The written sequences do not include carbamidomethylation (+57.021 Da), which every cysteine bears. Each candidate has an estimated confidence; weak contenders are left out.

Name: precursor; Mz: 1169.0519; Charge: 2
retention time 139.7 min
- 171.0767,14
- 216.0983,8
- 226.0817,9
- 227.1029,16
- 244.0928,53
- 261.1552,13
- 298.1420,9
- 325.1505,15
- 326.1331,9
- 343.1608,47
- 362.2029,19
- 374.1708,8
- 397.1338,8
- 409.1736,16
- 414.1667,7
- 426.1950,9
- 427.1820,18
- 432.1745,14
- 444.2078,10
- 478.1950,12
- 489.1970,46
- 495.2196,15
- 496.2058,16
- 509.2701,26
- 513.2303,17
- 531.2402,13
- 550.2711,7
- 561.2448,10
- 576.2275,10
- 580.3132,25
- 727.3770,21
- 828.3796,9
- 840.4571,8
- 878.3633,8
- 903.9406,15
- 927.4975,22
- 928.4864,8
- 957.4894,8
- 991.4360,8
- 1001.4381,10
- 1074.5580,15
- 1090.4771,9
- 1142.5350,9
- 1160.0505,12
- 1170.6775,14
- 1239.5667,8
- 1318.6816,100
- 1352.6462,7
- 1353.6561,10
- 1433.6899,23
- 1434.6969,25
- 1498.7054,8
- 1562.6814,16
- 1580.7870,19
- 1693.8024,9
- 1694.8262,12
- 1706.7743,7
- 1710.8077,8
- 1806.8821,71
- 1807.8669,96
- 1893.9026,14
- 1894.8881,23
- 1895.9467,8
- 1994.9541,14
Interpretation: QDVTSPEFDPFFSLFAFTNK (secure)
Precursor mass error: -4.6 ppm
Explained intensity: 58%
Protein match: Elongator complex protein 2 (Elp2, A0A8C2LN87)
Protein positions: 642-661
Taxon: Cricetulus griseus
Measured neutral mass: 2336.089 Da
Order not fixed by the main ion series: Q1-D2, P6-E7, F8-D9, P10-F11, N19-K20
Ion assignments: 261.1552 y2, 362.2029 y3, 509.2701 y4, 580.3132 y5, 727.3770 y6, 840.4571 y7, 927.4975 y8, 1074.5580 y9, 1318.6816 y11, 1580.7870 y13, 1806.8821 y15, 903.9406 y15++, 1893.9026 y16, 1994.9541 y17, 244.0928 b2, 343.1608 b3, 444.2078 b4, 531.2402 b5, 226.0817 b2-H2O, 325.1505 b3-H2O, 326.1331 b3-NH3, 426.1950 b4-H2O, 427.1820 b4-NH3, 513.2303 b5-H2O, 216.0983 a2, 1160.0505 parent-H2O++, 227.1029 internal-PE, 374.1708 internal-PEF, 489.1970 internal-PEFD

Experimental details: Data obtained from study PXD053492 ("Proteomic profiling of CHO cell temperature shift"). Sample organism: Cricetulus griseus. Experimental condition: strain: CHO-K1 (monoclonal antibody producing); material: cells; medium: SFM-II; treatment: 37 °C (no shift). Proteolysis was carried out with trypsin. Recorded with HCD fragmentation (instrument: Orbitrap Eclipse).